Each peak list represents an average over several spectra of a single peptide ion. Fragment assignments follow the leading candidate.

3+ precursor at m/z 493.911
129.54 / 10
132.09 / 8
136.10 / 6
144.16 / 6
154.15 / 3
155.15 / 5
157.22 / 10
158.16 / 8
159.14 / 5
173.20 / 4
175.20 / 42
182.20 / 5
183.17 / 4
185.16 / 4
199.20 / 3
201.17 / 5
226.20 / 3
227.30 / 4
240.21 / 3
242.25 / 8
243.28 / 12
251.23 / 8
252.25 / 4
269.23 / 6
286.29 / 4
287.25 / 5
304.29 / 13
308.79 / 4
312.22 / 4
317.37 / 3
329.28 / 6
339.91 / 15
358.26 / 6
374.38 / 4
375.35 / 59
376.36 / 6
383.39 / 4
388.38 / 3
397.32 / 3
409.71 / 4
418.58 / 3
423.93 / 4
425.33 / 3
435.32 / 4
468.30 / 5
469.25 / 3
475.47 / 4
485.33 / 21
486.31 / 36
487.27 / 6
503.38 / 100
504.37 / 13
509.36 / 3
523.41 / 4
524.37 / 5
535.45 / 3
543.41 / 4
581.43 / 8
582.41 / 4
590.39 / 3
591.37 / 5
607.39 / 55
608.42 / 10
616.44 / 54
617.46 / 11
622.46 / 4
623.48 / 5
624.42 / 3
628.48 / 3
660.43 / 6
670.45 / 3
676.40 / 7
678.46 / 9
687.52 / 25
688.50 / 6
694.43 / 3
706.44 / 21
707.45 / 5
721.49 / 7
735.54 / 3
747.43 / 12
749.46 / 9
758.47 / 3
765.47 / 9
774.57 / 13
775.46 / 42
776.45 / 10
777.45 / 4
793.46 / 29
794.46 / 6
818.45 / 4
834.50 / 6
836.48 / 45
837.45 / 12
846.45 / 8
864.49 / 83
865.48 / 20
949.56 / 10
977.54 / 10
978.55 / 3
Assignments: 175.20 = y1 +R, 304.29 = y2 +E, 375.35 = y3 +A, 503.38 = y4 +Q, 616.44 = y5 +L, 687.52 = y6 +A, 774.57 = y7 +S, 523.41 = y10^2+ +GDV, 435.32 = b3 +DYR, 607.39 = b5 +GD, 706.44 = b6 +V, 793.46 = b7 +S, 397.32 = b7^2+, 864.49 = b8 +A, 977.54 = b9 +L, 157.22 = y1-H2O, 286.29 = y2-H2O, 287.25 = y2-NH3, 358.26 = y3-NH3, 485.33 = y4-H2O, 775.46 = b7-H2O, 251.23 = a2, 136.10 = immonium Y, 376.36 = y3 isotope, 504.37 = y4 isotope, 608.42 = b5 isotope, 617.46 = y5 isotope, 688.50 = y6 isotope, 707.45 = b6 isotope, 776.45 = b7-H2O isotope, 794.46 = b7 isotope, 865.48 = b8 isotope, 978.55 = b9 isotope
Proposed peptide: DYRGDVSALQAER (99%)
Modifications: none
Intensity explained: 62%
Bonds covered: 9 of 12
Stretches of unproven order: D1-R3, G4-D5

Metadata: The biological source of the sample is Zea mays. Acquired with HCD fragmentation. Fragments were measured at unit resolution, so match them within 0.5 m/z.